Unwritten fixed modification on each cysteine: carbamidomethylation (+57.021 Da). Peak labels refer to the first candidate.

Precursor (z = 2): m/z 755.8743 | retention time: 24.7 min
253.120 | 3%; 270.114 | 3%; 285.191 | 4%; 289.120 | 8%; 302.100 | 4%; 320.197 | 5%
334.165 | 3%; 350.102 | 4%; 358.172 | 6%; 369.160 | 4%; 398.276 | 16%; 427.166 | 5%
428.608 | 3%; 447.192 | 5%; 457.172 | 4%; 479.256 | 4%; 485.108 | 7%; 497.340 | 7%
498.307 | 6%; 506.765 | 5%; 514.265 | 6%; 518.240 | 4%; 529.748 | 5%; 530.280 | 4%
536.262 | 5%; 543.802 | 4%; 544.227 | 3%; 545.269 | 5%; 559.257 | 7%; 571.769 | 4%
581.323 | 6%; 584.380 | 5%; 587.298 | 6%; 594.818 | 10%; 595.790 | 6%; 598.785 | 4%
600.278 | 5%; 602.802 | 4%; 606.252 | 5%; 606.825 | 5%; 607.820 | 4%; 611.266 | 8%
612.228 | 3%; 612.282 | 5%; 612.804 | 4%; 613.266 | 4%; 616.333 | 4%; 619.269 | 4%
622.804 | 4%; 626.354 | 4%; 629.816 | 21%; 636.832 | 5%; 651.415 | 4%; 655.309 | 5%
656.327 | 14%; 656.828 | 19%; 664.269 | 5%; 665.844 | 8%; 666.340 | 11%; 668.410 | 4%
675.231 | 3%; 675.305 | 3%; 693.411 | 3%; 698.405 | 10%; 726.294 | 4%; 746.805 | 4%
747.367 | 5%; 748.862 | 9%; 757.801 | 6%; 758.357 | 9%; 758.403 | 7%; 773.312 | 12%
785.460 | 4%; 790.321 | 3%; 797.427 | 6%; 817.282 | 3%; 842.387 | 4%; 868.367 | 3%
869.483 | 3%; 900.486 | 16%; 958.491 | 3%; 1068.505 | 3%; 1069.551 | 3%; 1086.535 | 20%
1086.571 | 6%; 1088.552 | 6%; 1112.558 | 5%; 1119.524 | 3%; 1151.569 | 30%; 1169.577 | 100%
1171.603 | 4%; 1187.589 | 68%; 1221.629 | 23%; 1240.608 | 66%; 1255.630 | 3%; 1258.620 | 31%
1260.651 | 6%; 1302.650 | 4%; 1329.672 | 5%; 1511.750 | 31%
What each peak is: 1169.577 [b12-H2O], 1187.589 [b12], 1240.608 [b13-H2O], 1258.620 [b13], 629.816 [b13 2+], 1086.535 [b11], 656.828 [b14-NH3 2+], 398.276 [b4], 900.486 [b9], 656.327 [b14-H2O 2+], 611.266 [y6], 497.340 [b5], 1329.672 [b14], 584.380 [b6], 747.367 [p-NH3 2+], 302.100 [int(DGE)], 479.256 [b10 2+], 785.460 [b8], 285.191 [b3], 726.294 [y7], 253.120 [y2]
First choice: KGVLVSNSDGETAAY
ID confidence: high, 99%
Calculated monoisotopic mass: 1509.7311 Da | Precursor mass error: +1.9 ppm | Share of listed intensity explained: 48% | Cleavages seen: 11 of 14 | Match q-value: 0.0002 | Observed mass: 1509.734 Da | Cleavage: one end was not made by the enzyme

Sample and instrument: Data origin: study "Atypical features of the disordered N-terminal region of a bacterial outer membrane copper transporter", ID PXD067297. The specimen is from Caulobacter vibrioides NA1000. Sample details: strain: NA1000; medium: PYE. Digestion protease: trypsin. Spectra were acquired on timsTOF Pro.